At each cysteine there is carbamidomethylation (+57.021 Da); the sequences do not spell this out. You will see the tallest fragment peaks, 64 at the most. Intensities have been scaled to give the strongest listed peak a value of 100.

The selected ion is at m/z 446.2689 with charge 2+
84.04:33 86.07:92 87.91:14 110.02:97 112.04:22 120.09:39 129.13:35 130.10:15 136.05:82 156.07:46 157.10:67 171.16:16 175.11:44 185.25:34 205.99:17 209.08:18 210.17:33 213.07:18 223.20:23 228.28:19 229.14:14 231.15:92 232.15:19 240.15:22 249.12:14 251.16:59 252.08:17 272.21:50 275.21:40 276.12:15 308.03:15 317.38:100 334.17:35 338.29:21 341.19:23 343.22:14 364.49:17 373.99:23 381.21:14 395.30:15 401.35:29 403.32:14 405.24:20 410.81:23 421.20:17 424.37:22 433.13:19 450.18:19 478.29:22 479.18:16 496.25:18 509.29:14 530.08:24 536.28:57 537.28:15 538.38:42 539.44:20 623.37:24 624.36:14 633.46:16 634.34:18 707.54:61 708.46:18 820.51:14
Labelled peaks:
mz,ion
275.21,y2 +KK
707.54,y6
820.51,y7 +L
410.81,y7^2
185.25,b2 +AL
129.13,y1-H2O
633.46,y5-NH3
157.10,a2
86.07,L/I immonium
120.09,F immonium
708.46,y6 isotope
Proposed sequence: ALGFEVKK (0.95)
Modified residues: none | Calculated mass: 890.5226 Da | Explained intensity: 23% | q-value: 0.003 | Protein's organism: Toxoplasma gondii | Order taken from the database: G3-V6

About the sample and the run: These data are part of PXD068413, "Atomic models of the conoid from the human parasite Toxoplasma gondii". The biological material was derived from Toxoplasma gondii. Enzymatic digestion was performed using trypsin. The mass spectrometer used for acquisition was Orbitrap Eclipse. Fragment tolerance: 0.5 m/z.